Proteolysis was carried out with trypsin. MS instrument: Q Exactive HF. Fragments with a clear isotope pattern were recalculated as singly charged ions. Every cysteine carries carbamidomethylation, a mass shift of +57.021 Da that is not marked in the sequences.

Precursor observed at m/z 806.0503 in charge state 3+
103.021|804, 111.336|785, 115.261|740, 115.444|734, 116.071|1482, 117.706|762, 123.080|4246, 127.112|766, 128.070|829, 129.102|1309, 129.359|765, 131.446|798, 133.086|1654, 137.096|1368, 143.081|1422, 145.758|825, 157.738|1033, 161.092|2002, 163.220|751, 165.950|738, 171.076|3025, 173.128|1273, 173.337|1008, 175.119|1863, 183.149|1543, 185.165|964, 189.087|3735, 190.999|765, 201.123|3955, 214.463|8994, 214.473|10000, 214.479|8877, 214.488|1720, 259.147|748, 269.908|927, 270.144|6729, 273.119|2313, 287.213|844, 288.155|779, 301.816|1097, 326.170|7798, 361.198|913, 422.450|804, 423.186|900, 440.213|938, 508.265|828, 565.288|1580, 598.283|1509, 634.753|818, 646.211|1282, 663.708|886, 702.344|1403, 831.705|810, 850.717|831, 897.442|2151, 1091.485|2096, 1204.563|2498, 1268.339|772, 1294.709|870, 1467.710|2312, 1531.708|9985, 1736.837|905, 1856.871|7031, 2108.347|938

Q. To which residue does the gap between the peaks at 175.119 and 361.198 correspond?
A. With a residue mass of 186.079, tryptophan (W) matches the gap of 186.079.

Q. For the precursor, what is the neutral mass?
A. Computed: 2415.129 Da. Method: (m/z − 1.00728) × 3.

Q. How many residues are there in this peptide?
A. Residues: 21.

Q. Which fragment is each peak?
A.
m/z 1531.708: y12
m/z 326.170: internal PLD
m/z 1856.871: y15
m/z 270.144: b3-H2O
m/z 189.087: b2
m/z 171.076: b2-H2O
m/z 1204.563: y9
m/z 273.119: internal TGN
m/z 1467.710: y12-CH4SO
m/z 1091.485: y8
m/z 161.092: a2
m/z 175.119: y1
m/z 565.288: y4
m/z 702.344: y5
m/z 440.213: internal NPLD
m/z 361.198: y2
m/z 508.265: y3
m/z 288.155: b3

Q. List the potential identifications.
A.
#1 STVTGNPLDPTELNQM(ox)HGFWR - very high

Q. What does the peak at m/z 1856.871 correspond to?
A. Identity of m/z 1856.871: y15 - the last 15 residues (PLDPTELNQMHGFWR), charge 1+.

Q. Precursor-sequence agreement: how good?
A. From the calculated m/z, 806.0499, an error of +0.5 ppm follows.